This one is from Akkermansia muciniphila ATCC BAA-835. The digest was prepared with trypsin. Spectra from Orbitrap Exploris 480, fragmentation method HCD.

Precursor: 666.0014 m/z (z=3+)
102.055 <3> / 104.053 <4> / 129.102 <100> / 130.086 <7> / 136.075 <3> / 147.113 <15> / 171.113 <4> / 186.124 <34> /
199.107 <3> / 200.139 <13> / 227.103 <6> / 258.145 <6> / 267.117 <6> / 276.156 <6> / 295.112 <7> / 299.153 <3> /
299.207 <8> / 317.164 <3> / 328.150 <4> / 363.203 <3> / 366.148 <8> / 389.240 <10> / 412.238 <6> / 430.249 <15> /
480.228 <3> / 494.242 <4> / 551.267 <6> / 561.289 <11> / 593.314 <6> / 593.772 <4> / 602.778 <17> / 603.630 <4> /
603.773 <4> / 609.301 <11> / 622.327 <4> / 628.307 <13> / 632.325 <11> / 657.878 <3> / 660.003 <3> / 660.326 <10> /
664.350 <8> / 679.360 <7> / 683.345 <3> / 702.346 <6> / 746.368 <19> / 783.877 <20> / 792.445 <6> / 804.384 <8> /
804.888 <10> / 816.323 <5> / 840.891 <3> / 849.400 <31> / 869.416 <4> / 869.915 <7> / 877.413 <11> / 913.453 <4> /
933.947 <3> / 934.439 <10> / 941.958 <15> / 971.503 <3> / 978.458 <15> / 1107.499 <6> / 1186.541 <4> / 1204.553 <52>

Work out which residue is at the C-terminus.
K, lysine.

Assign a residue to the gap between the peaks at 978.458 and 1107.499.
Gap: 129.041 | Match: glutamate (E) | Residue mass: 129.043

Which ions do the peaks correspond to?
147.113 (y1) | 276.156 (y2) | 389.240 (y3) | 561.289 (y5) | 632.325 (y6) | 746.368 (y7) | 877.413 (y8) | 978.458 (y9) | 1107.499 (y10) | 1204.553 (y11) | 602.778 (y11++) | 702.346 (y13++) | 783.877 (y14++) | 849.400 (y15++) | 913.453 (y16++) | 609.301 (y16+++) | 941.958 (y17++) | 628.307 (y17+++) | 171.113 (b2) | 299.207 (b3) | 430.249 (b4) | 593.314 (b5) | 664.350 (b6) | 792.445 (b7) | 804.384 (b15++) | 129.102 (y1-H2O) | 130.086 (y1-NH3) | 258.145 (y2-H2O) | 1186.541 (y11-H2O) | 593.772 (y11-H2O++) | 840.891 (y15-NH3++) | 412.238 (b4-H2O) | 660.003 (prec-H2O+++) | 660.326 (prec-NH3+++) | 186.124 (int GK) | 199.107 (int PE-CO) | 200.139 (int AK) | 227.103 (int PE) | 267.117 (int MY-CO) | 295.112 (int MY) | 317.164 (int GKM) | 328.150 (int PET) | 363.203 (int YAK) | 366.148 (int MYA) | 480.228 (int GKMY) | 494.242 (int KMYA) | 102.055 (imm(E)) | 104.053 (imm(M)) | 136.075 (imm(Y)) | 804.888 (b15++ isotope)

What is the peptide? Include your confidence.
#1 IGKMYAKPETMNAGDLEK (confidence 99%)